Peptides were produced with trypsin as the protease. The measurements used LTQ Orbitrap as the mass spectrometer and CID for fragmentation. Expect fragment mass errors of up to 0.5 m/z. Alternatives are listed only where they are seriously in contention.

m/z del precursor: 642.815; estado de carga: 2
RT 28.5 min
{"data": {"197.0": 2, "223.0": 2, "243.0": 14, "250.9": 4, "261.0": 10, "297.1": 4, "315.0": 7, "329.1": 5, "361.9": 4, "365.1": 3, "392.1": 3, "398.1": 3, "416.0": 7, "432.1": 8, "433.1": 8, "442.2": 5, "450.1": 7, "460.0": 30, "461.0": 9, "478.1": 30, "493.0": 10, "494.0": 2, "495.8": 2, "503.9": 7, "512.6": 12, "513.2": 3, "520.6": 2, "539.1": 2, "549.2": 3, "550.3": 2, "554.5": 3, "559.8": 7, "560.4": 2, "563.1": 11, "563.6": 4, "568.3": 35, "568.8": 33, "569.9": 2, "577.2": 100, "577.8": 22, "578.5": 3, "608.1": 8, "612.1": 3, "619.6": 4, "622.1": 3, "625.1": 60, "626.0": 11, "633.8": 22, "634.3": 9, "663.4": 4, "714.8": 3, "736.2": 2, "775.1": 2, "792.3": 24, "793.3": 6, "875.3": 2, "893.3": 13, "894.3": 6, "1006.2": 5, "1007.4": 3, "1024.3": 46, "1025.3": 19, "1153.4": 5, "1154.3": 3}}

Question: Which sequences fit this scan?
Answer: GIQHLNETMEL (firm)

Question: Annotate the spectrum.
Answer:
y2-H2O	243.0
y2	261.0
y3	392.1
y4	493.0
y4 13C	494.0
b9++	512.6
b5	549.2
b10-H2O++	568.3
b10++	577.2
y5	622.1
precursor-H2O++	633.8
y6	736.2
b7	792.3
b7 13C	793.3
b8-H2O	875.3
b8	893.3
b8 13C	894.3
b9	1024.3
b9 13C	1025.3
b10	1153.4
b10 13C	1154.3

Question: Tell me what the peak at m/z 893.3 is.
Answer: m/z 893.3 is identified as b8, representing the first 8 residues (GIQHLNET), charge 1+.